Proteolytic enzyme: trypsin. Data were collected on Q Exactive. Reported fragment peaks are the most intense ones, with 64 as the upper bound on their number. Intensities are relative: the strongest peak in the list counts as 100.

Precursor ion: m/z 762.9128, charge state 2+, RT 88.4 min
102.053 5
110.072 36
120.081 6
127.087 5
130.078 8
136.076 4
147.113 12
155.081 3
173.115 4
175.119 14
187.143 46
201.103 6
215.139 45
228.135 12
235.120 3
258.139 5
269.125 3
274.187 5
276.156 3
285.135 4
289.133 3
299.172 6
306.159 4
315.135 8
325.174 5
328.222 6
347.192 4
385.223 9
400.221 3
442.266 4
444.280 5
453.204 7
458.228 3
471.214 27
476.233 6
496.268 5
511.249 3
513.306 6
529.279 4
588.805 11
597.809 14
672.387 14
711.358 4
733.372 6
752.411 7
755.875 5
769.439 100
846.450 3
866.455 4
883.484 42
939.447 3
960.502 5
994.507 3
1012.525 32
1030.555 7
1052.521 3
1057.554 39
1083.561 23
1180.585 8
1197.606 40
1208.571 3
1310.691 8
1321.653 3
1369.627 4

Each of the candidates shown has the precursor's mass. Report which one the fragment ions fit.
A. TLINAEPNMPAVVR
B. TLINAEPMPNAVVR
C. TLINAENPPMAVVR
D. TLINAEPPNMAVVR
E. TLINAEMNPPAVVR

It is C, TLINAENPPMAVVR. Matched b and y ion counts: 12 for A, 11 for B, 14 for C, 11 for D and 11 for E.

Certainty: 99%
Assignments:
* 175.119 = y1
* 274.187 = y2
* 672.387 = y6
* 769.439 = y7
* 385.223 = y7^2
* 883.484 = y8
* 1012.525 = y9
* 1083.561 = y10
* 1197.606 = y11
* 1310.691 = y12
* 215.139 = b2
* 328.222 = b3
* 442.266 = b4
* 513.306 = b5
* 752.411 = y7-NH3
* 866.455 = y8-NH3
* 994.507 = y9-H2O
* 1180.585 = y11-NH3
* 187.143 = a2
* 228.135 = int IN
* 299.172 = int INA